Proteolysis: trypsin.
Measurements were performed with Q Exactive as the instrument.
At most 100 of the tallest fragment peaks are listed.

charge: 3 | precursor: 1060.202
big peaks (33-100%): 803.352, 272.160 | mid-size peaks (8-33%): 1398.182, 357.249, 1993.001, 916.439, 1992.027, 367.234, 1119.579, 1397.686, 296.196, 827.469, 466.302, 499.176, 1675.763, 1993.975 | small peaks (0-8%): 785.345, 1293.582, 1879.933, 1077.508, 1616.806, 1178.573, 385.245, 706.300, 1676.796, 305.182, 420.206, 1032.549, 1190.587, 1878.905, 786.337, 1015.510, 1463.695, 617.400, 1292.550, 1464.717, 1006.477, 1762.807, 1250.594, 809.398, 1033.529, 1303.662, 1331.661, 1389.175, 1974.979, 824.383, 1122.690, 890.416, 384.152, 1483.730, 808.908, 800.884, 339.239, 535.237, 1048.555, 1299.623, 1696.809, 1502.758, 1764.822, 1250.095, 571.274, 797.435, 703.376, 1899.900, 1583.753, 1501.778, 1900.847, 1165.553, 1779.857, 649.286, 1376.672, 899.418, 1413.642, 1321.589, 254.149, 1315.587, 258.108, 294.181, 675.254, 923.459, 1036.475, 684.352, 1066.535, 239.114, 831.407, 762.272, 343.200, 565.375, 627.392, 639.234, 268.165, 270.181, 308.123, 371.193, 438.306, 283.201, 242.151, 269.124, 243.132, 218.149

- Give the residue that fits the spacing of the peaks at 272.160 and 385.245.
  Peak-to-peak difference 113.085; matches leucine or isoleucine (L/I), residue mass 113.084.

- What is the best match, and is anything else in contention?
  1) TLGIPVVAVVDTNHSPDGIDYVIPGNDDSAK - near certain

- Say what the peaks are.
  803.35 y8; 272.16 b3; 1398.18 y27++ M+1; 357.25 a4; 916.44 y9; 367.23 b4-H2O; 1397.69 y27++; 296.20 internal PVV; 466.30 internal PVVAV; 499.18 internal PGNDD; 1675.76 y16; 785.35 y8-H2O; 1293.58 y12; 1178.57 y11; 385.25 b4; 706.30 y7; 305.18 y3; 420.21 y4; 786.34 y8-NH3; 1015.51 y10; 1463.70 y14; 1762.81 y17; 1250.59 y24++ M+1; 1389.18 y27-NH3++; 384.15 internal PGND; 535.24 y5; 1299.62 y25++; 1250.10 y24++; 1899.90 y18; 649.29 y6; 899.42 y9-NH3; 254.15 b3-H2O; 565.38 internal PVVAVV; 268.17 internal GIP; 270.18 internal VVA; 269.12 internal PGN; 218.15 y2

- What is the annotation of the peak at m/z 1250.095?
  That's y24++ at m/z 1250.095, in other words the last 24 residues (AVVDTNHSPDGIDYVIPGNDDSAK), charge 2+.